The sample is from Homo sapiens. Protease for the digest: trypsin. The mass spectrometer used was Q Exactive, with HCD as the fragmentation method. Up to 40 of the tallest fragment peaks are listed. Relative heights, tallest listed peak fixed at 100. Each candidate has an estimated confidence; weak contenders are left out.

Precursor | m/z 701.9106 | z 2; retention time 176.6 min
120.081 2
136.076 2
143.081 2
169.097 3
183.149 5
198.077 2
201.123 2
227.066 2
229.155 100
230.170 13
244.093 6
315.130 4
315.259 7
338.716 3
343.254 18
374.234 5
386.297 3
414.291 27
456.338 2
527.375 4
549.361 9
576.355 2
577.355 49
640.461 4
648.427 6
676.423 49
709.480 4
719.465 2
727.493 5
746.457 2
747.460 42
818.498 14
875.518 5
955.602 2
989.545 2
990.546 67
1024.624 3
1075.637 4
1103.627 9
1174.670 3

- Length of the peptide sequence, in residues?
  It contains 12 residues.

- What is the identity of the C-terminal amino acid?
  L/I, leucine or isoleucine.

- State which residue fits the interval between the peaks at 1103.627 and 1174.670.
  The residue matching the gap of 71.043 is alanine (A), residue mass 71.037.

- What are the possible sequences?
  [+229.1629]-LAYVAAGDLAPI (prob. 0.99)

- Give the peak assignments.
  136.076 -> Imm-Y | 143.081 -> int(AA) | 169.097 -> int(AP) | 229.155 -> y2 | 230.170 -> tag ion | 244.093 -> int(AGD) | 315.130 -> int(AAGD) | 315.259 -> a1 | 343.254 -> b1 | 386.297 -> a2 | 414.291 -> b2 | 549.361 -> a3 | 577.355 -> b3 | 648.427 -> a4 | 676.423 -> b4 | 719.465 -> a5 | 747.460 -> b5 | 818.498 -> b6 | 875.518 -> b7 | 990.546 -> b8 | 1075.637 -> a9 | 1103.627 -> b9 | 1174.670 -> b10